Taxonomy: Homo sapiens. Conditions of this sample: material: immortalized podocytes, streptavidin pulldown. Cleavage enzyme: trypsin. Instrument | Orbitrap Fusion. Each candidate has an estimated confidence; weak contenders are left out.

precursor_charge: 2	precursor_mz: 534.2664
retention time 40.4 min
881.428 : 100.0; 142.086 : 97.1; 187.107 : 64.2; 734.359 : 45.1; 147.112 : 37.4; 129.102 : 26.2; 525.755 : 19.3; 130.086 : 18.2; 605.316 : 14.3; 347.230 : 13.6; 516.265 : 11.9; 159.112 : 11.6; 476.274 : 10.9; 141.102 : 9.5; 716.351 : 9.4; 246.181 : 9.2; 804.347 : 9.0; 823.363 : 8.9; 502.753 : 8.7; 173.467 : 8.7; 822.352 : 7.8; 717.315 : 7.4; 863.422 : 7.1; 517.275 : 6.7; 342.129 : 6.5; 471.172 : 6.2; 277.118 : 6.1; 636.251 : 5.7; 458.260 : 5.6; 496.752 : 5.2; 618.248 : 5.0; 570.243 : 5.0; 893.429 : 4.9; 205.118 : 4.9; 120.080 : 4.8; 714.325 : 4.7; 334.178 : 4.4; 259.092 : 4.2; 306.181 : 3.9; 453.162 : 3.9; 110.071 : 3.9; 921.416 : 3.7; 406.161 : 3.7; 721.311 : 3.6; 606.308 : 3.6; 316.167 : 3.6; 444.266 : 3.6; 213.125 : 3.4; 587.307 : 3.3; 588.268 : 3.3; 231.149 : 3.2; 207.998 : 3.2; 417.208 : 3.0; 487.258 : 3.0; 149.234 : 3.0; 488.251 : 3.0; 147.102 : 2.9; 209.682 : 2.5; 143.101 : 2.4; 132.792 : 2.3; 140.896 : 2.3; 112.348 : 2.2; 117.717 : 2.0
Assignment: K(cm)FEEETVK
Estimated confidence: fair, 75%
Other candidates: -
Observed mass: 1066.518 Da
Fragment assignments: [(147.112, "y1"), (246.181, "y2"), (347.230, "y3"), (476.274, "y4"), (605.316, "y5"), (734.359, "y6"), (881.428, "y7"), (334.178, "b2"), (721.311, "b5"), (822.352, "b6"), (921.416, "b7"), (129.102, "y1-H2O"), (130.086, "y1-NH3"), (458.260, "y4-H2O"), (587.307, "y5-H2O"), (716.351, "y6-H2O"), (863.422, "y7-H2O"), (316.167, "b2-H2O"), (804.347, "b6-H2O"), (159.112, "a1"), (306.181, "a2"), (893.429, "a7"), (525.755, "precursor-NH3²⁺"), (259.092, "internal-EE"), (277.118, "internal-FE"), (406.161, "internal-FEE"), (120.080, "Imm-F")]